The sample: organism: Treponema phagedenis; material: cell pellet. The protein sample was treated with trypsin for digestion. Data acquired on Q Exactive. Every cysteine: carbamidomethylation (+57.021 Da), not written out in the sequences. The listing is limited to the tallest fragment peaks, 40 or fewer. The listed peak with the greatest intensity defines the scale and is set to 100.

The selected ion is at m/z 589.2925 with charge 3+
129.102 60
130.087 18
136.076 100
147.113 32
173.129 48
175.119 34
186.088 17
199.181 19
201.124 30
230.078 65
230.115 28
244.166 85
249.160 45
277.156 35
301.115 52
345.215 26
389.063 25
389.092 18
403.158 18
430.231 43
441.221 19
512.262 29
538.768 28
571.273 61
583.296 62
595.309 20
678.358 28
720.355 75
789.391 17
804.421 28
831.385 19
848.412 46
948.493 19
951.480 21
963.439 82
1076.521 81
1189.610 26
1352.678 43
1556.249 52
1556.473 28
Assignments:
* 136.08 = Y immonium
* 175.12 = y1
* 230.08 = b2
* 249.16 = internal-LY-CO
* 277.16 = internal-LY
* 301.12 = b3
* 441.22 = y3
* 512.26 = y4
* 538.77 = y9(2+)
* 583.30 = y5
* 595.31 = y10(2+)
* 720.36 = y6
* 831.39 = y7-NH3
* 848.41 = y7
* 963.44 = y8
* 1076.52 = y9
* 1189.61 = y10
* 1352.68 = y11
Plausible peptides:
1) NDALYLIDQHAAHER (0.95)
Precursor mass error: +0.7 ppm
Bonds covered: 12 of 14
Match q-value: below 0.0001
Observed mass: 1764.856 Da
Residues the ladder does not order: N1-D2, H13-E14